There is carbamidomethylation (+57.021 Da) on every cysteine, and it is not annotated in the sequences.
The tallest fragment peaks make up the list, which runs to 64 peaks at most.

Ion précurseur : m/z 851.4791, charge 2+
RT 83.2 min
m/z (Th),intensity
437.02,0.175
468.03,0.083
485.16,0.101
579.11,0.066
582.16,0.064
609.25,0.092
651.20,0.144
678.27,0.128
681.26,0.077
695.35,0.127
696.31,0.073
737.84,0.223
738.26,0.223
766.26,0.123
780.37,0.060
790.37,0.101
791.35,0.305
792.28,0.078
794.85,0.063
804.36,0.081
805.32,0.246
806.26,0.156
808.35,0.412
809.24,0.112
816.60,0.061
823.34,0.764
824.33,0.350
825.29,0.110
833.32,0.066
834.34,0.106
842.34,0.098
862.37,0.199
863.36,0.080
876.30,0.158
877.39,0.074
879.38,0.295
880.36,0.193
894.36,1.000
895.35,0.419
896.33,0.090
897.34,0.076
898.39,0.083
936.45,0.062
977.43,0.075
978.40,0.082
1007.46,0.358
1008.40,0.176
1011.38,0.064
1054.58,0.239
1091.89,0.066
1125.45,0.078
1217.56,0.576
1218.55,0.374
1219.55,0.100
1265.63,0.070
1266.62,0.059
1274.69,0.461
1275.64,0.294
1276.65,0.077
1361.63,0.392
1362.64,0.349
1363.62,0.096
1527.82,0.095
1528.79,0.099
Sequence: INISGPIIAGDTIYVR [99%]
Formula: C77H128N20O23; Calculated monoisotopic mass: 1700.9461 Da; Precursor mass error: -1.5 ppm; Share of listed intensity explained: 82%; Bonds covered: 13 of 15; Neutral mass: 1700.944 Da
Assignments:
- 437.02: y3
- 468.03: b5-NH3
- 485.16: b5
- 582.16: b6
- 609.25: y11++
- 651.20: y5
- 678.27: b7-NH3
- 681.26: y13++
- 695.35: b7
- 696.31: b7 iso1
- 738.26: y14++
- 766.26: y6
- 780.37: a8
- 790.37: b8-H2O
- 791.35: b8-NH3
- 792.28: b8-NH3 iso1
- 794.85: y15++
- 805.32: y7-H2O
- 808.35: b8
- 809.24: b8 iso1
- 823.34: y7
- 824.33: y7 iso1
- 842.34: prec-H2O++
- 862.37: b9-NH3
- 863.36: b9-NH3 iso1
- 876.30: y8-H2O
- 879.38: b9
- 880.36: b9 iso1
- 894.36: y8
- 895.35: y8 iso1
- 936.45: b10
- 1007.46: y9
- 1008.40: y9 iso1
- 1217.56: y11
- 1218.55: y11 iso1
- 1265.63: b13
- 1266.62: b13 iso1
- 1274.69: y12
- 1275.64: y12 iso1
- 1361.63: y13
- 1362.64: y13 iso1
- 1527.82: b15
- 1528.79: b15 iso1

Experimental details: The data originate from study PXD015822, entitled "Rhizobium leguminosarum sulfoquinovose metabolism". Sample origin: Rhizobium cf. leguminosarum. The sample: material: whole cell lysate; treatment: sulfoquinovose. The protease used was trypsin. Fragmentation was carried out by CID, with LTQ Orbitrap Elite as the instrument. Fragment tolerance: 0.5 m/z.